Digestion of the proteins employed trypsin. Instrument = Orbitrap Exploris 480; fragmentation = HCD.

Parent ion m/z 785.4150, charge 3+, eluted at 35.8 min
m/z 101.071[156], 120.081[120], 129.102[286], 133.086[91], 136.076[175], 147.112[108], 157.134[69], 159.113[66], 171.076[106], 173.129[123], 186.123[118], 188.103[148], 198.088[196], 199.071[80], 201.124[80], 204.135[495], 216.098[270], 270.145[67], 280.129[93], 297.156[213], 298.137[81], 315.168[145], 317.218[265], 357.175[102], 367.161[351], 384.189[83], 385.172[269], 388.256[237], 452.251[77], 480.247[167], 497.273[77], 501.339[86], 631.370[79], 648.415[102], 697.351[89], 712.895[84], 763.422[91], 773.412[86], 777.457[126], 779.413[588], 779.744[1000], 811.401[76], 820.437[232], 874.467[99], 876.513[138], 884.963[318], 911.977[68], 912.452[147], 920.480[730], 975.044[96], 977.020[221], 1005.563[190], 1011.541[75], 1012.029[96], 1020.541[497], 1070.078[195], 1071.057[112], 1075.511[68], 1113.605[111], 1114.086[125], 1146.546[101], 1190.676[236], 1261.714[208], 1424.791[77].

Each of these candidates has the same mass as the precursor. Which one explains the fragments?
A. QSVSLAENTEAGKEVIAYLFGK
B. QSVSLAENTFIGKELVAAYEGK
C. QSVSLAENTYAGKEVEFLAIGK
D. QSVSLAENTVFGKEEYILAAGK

Answer: C
Matched fragment ions of the b and y series: 14 for A, 15 for B, 25 for C and 15 for D.

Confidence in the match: confident, 99%
Annotation: {"101.071": "a1", "120.081": "immonium F", "129.102": "y1-18", "136.076": "immonium Y", "147.112": "y1", "159.113": "y3^2", "173.129": "int. SL-28", "186.123": "y2-18", "188.103": "a2", "198.088": "b2-18", "199.071": "b2-17", "201.124": "int. SL", "204.135": "y2", "216.098": "b2", "297.156": "b3-18", "298.137": "b3-17", "315.168": "b3", "317.218": "y3", "384.189": "b4-18", "385.172": "b4-17", "388.256": "y4", "497.273": "b5-18", "501.339": "y5", "631.370": "y12^2", "648.415": "y6", "697.351": "b7-18", "712.895": "y13^2", "763.422": "y14^2", "777.457": "y7", "779.413": "p-18^3", "779.744": "p-17^3", "811.401": "b8-18", "820.437": "y15^2", "876.513": "y8", "884.963": "y16^2", "911.977": "y17-17^2", "912.452": "b9-18", "920.480": "y17^2", "977.020": "y18^2", "1005.563": "y9", "1011.541": "y19-18^2", "1012.029": "y19-17^2", "1020.541": "y19^2", "1070.078": "y20^2", "1075.511": "b10-18", "1113.605": "y21^2", "1146.546": "b11-18", "1190.676": "y11", "1261.714": "y12", "1424.791": "y13"}